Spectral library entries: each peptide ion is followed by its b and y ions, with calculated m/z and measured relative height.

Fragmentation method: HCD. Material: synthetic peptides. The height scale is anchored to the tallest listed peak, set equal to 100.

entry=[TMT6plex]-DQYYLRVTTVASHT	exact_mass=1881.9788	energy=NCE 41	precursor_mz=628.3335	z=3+
120.066 7 [y1],
257.124 45 [y2],
344.156 12 [y3],
345.197 74 [b1],
473.256 53 [b2],
534.787 33 [b6++],
634.845 22 [b8++],
636.319 61 [b3],
685.369 100 [b9++],
734.904 98 [b10++],
770.422 94 [b11++],
799.382 66 [b4],
813.938 45 [b12++],
912.466 24 [b5],
1167.636 6 [b7],
1369.731 4 [b9]

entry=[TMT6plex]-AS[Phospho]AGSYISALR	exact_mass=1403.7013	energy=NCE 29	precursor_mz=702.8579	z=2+
175.119 100 [y1],
288.203 9 [y2],
301.207 59 [b1],
359.240 8 [y3],
446.272 22 [y4],
468.206 41 [b2],
539.243 8 [b3],
559.356 11 [y5],
596.264 9 [b4],
722.420 14 [y6],
809.452 10 [y7],
846.360 7 [b6],
866.473 32 [y8],
937.510 76 [y9],
959.444 12 [b7],
1104.509 4 [y10],
1117.513 5 [b9],
1230.597 12 [b10]

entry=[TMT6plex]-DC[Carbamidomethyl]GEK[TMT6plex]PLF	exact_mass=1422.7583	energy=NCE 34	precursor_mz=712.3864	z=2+
166.086 10 [y1],
345.197 97 [b1],
376.223 17 [y3],
505.228 22 [b2],
524.779 100 [b5++],
562.249 10 [b3],
573.305 36 [b6++],
629.847 83 [b7++],
691.292 54 [b4],
733.481 29 [y4],
919.545 13 [y6],
1048.550 16 [b5],
1079.576 18 [y7]

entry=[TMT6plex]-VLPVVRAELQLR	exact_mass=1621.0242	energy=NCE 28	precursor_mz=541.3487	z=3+
175.119 71 [y1],
288.203 7 [y2],
329.239 26 [b1],
416.262 8 [y3],
442.323 74 [b2],
443.267 3 [y7++],
447.310 33 [b6++],
482.829 3 [b7++],
492.801 3 [y8++],
529.346 40 [y4],
539.375 2 [b3],
547.350 51 [b8++],
590.862 23 [y10++],
603.892 34 [b9++],
638.444 63 [b4],
647.404 32 [y11++],
658.388 21 [y5],
667.922 100 [b10++],
724.464 52 [b11++],
729.425 53 [y6],
737.512 13 [b5]

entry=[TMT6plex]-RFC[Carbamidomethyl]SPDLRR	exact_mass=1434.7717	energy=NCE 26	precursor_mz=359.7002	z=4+
175.119 9 [y1],
222.656 100 [y3++],
328.696 1 [y5++],
347.189 1 [b3++],
372.212 1 [y6++],
390.705 4 [b4++],
496.745 72 [b6++]

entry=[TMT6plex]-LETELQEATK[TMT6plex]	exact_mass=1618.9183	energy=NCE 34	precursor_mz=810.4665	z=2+
343.254 79 [b1],
376.276 96 [y1],
472.297 81 [b2],
477.323 47 [y2],
548.361 71 [y3],
573.345 25 [b3],
677.403 51 [y4],
702.387 100 [b4],
805.462 50 [y5],
815.471 56 [b5],
918.546 49 [y6],
943.530 52 [b6],
1047.588 35 [y7],
1072.572 65 [b7],
1143.609 39 [b8],
1148.636 51 [y8],
1244.657 21 [b9],
1277.679 49 [y9]

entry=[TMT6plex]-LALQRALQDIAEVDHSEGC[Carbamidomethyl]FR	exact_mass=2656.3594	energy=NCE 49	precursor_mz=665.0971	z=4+
175.119 20 [y1],
322.187 6 [y2],
343.254 20 [b1],
406.271 10 [b5++],
414.291 26 [b2],
441.790 4 [b6++],
446.690 1 [y7++],
482.218 2 [y3],
498.332 6 [b7++],
504.204 1 [y8++],
527.375 18 [b3],
539.240 23 [y4],
562.361 10 [b8++],
619.875 100 [b9++],
655.434 9 [b4],
668.282 13 [y5],
676.417 9 [b10++],
711.935 9 [b11++],
755.314 36 [y6],
776.456 7 [b12++],
811.535 2 [b5],
883.504 2 [b14++],
892.373 12 [y7],
995.656 1 [b7],
1007.400 4 [y8],
1106.468 1 [y9],
1238.742 6 [b9],
1351.826 2 [b10]

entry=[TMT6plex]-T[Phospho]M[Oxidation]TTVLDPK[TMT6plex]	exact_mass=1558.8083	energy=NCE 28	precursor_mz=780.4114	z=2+
376.276 3 [y1],
411.184 6 [b1],
473.328 100 [y2],
558.220 1 [b2],
588.355 3 [y3],
701.440 3 [y4],
800.508 2 [y5],
859.383 1 [b5],
901.556 2 [y6],
972.467 2 [b6],
1002.603 1 [y7],
1087.494 21 [b7],
1149.639 2 [y8]

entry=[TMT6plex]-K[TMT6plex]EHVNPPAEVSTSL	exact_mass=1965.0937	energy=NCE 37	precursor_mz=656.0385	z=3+
110.071 2 [immonium H],
132.102 10 [y1],
219.134 27 [y2],
320.182 2 [y3],
358.739 5 [b2++],
427.268 21 [b3++],
476.803 17 [b4++],
533.824 100 [b5++],
582.351 27 [b6++],
587.428 3 [b1],
630.877 3 [b7++],
666.395 23 [b8++],
716.471 4 [b2],
730.917 49 [b9++],
780.451 6 [b10++],
823.967 1 [b11++],
853.530 6 [b3],
952.598 6 [b4],
1066.641 23 [b5]

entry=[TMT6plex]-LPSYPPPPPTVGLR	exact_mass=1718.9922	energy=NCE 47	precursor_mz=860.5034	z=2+
175.119 29 [y1],
288.203 4 [y2],
343.254 100 [b1],
345.224 8 [y3],
370.227 14 [y7++],
418.753 5 [y8++],
440.307 13 [b2],
444.293 10 [y4],
467.279 2 [y9++],
527.339 28 [b3],
545.341 4 [y5],
642.393 14 [y6],
690.402 29 [b4],
739.446 19 [y7],
836.499 22 [y8],
933.552 18 [y9],
1030.604 13 [y10],
1377.753 5 [y13]

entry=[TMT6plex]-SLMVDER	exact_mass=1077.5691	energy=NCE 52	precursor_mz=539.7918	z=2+
175.119 100 [y1],
304.162 99 [y2],
317.202 66 [b1],
419.188 2 [y3],
430.286 54 [b2],
561.327 18 [b3],
660.395 2 [b4],
775.422 2 [b5]

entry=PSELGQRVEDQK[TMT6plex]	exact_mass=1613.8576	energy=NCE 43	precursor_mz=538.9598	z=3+
185.092 37 [b2],
310.184 1 [y3++],
314.135 24 [b3],
376.276 42 [y1],
424.240 5 [y5++],
427.219 4 [b4],
502.290 6 [y6++],
504.334 95 [y2],
566.320 8 [y7++],
594.830 62 [y8++],
619.361 26 [y3],
651.372 52 [y9++],
715.894 29 [y10++],
748.404 29 [y4],
759.410 100 [y11++],
847.472 23 [y5]